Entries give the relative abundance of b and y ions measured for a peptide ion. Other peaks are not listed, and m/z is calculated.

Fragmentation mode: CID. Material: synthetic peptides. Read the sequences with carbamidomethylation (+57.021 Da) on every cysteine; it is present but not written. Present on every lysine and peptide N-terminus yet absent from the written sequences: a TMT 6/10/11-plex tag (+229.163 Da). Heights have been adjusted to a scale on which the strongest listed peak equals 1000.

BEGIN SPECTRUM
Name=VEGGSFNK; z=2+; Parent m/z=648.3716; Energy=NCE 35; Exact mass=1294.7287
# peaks
329.239	396 <b1>
376.276	417 <y1>
458.281	677 <b2>
484.256	52 <y7^2>
490.319	229 <y2>
515.303	333 <b3>
572.324	260 <b4>
637.387	323 <y3>
659.356	146 <b5>
724.419	156 <y4>
781.441	167 <y5>
806.425	135 <b6>
838.462	1000 <y6>
920.468	271 <b7>
967.505	833 <y7>
END SPECTRUM

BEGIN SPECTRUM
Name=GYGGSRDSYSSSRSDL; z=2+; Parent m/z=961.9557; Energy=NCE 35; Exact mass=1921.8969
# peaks
751.358	10 <y7>
795.379	40 <b13^2>
807.431	30 <b6>
838.895	50 <b14^2>
896.408	1000 <b15^2>
914.421	30 <y8>
922.458	190 <b7>
1001.453	140 <y9>
1116.480	20 <y10>
END SPECTRUM

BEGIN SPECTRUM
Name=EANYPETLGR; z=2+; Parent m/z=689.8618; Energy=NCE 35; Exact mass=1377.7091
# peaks
232.140	30 <y2>
345.224	40 <y3>
359.213	400 <b1>
430.250	210 <b2>
446.272	710 <y4>
510.759	20 <y9^2>
544.293	600 <b3>
575.315	30 <y5>
672.367	690 <y6>
707.356	1000 <b4>
804.409	40 <b5>
835.431	350 <y7>
933.452	820 <b6>
949.474	340 <y8>
1020.511	720 <y9>
1034.499	240 <b7>
1147.583	160 <b8>
1204.605	240 <b9>
END SPECTRUM

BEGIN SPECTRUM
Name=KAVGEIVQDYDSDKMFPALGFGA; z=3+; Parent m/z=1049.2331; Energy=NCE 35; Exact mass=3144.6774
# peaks
464.250	20 <y5>
472.302	30 <b5^2>
528.845	20 <b6^2>
578.379	30 <b7^2>
587.428	20 <b1>
632.340	130 <y7>
642.408	40 <b8^2>
699.922	70 <b9^2>
757.534	10 <b3>
779.409	190 <y8>
781.453	60 <b10^2>
792.900	10 <y13^2>
814.555	20 <b4>
838.967	510 <b11^2>
874.432	20 <y14^2>
882.483	20 <b12^2>
910.449	10 <y9>
931.945	10 <y15^2>
939.996	70 <b13^2>
943.598	20 <b5>
995.975	60 <y16^2>
1056.682	10 <b6>
1118.625	90 <b14^2>
1155.750	20 <b7>
1184.145	280 <b15^2>
1244.617	20 <y21^2>
1257.679	1000 <b16^2>
1267.707	20 <y10>
1283.809	10 <b8>
1341.724	140 <b18^2>
1398.266	60 <b19^2>
1398.836	120 <b9>
1426.777	70 <b20^2>
1469.766	20 <y12>
1676.926	20 <b11>
1878.985	20 <b13>
END SPECTRUM

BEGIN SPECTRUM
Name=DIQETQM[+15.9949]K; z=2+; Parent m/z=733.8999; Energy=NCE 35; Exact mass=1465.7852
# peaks
345.197	270 <b1>
376.276	160 <y1>
458.281	180 <b2>
505.263	40 <y6^2>
523.311	130 <y2>
586.340	210 <b3>
651.370	90 <y3>
715.382	1000 <b4>
752.417	180 <y4>
816.430	100 <b5>
881.460	120 <y5>
944.489	160 <b6>
1009.519	180 <y6>
1091.524	50 <b7>
1122.603	110 <y7>
END SPECTRUM

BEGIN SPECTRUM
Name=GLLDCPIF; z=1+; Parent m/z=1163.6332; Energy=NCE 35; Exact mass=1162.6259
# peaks
400.276	80 <b2>
513.360	110 <b3>
536.254	10 <y4>
628.387	1000 <b4>
788.417	470 <b5>
877.449	10 <y7>
885.470	110 <b6>
998.554	500 <b7>
END SPECTRUM

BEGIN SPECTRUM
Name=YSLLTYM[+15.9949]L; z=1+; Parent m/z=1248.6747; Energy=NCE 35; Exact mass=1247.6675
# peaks
393.234	80 <b1>
442.201	10 <y3>
480.266	180 <b2>
593.350	460 <b3>
656.332	20 <y5>
706.434	940 <b4>
807.481	950 <b5>
856.448	40 <y7>
970.545	1000 <b6>
1117.580	890 <b7>
END SPECTRUM

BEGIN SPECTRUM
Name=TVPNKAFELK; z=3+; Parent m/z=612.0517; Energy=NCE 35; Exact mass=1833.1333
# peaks
331.218	220 <b1>
376.276	160 <y1>
430.286	370 <b2>
489.360	310 <y2>
499.824	230 <b5^2>
535.342	320 <b6^2>
597.387	310 <y6^2>
618.402	90 <y3>
641.382	30 <b4>
654.408	30 <y7^2>
673.398	540 <b8^2>
702.934	1000 <y8^2>
729.940	110 <b9^2>
752.469	380 <y9^2>
765.471	190 <y4>
836.508	110 <y5>
1069.677	10 <b6>
END SPECTRUM